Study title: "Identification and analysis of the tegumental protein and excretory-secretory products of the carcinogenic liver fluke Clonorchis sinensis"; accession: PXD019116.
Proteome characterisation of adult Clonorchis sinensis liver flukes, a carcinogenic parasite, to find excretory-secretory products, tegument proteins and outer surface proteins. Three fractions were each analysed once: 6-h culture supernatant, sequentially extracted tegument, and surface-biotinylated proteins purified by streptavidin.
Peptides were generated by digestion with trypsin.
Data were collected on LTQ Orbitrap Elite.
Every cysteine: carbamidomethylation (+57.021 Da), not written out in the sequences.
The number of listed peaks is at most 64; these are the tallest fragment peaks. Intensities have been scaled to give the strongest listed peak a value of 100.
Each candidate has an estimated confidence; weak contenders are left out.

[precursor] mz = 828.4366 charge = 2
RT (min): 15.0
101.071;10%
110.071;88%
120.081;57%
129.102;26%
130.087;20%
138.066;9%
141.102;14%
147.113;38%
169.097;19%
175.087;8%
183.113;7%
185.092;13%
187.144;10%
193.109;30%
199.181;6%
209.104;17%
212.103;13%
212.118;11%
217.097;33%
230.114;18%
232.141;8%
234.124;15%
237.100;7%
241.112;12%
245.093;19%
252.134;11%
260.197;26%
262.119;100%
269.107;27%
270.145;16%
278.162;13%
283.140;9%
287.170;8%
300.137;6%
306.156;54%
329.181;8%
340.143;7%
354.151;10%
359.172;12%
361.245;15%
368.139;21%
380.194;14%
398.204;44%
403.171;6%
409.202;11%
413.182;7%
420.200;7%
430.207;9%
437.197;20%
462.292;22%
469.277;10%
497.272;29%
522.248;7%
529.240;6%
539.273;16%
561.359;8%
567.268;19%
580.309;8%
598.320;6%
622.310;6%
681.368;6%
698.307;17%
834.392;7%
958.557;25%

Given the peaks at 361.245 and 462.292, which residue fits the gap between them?
A gap of 101.047 fits threonine (T), residue mass 101.048.

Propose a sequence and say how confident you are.
- FNPAHMPATQVTTLK [0.99]

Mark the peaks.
{"immonium Q": 101.071, "immonium H": 110.071, "immonium F": 120.081, "y1-H2O": 129.102, "y1-NH3": 130.087, "internal PA-CO": 141.102, "y1": 147.113, "internal PA": 169.097, "internal AH": 209.104, "internal NP": 212.103, "internal TQ": 230.114, "a2": 234.124, "internal HM-CO": 241.112, "b2-NH3": 245.093, "internal PAT-H2O": 252.134, "y2": 260.197, "b2": 262.119, "internal HM": 269.107, "internal PAT": 270.145, "internal NPA": 283.140, "internal MPA": 300.137, "internal PAH": 306.156, "internal TQV": 329.181, "internal AHM": 340.143, "b3": 359.172, "y3": 361.245, "internal PATQ": 398.204, "b4-NH3": 413.182, "internal NPAH": 420.200, "b4": 430.207, "internal PAHM": 437.197, "y4": 462.292, "internal PATQV": 497.272, "a5": 539.273, "y5": 561.359, "b5": 567.268, "internal PATQVT": 598.320, "b6": 698.307, "y9": 958.557}

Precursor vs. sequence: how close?
Calculation gives m/z 828.4323, hence an error of +5.2 ppm.

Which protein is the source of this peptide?
Mitochondrial-processing peptidase subunit beta (CLF_101625, G7Y663, Clonorchis sinensis), residues 32 to 46.

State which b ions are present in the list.
b2, b3, b4, b5 and b6.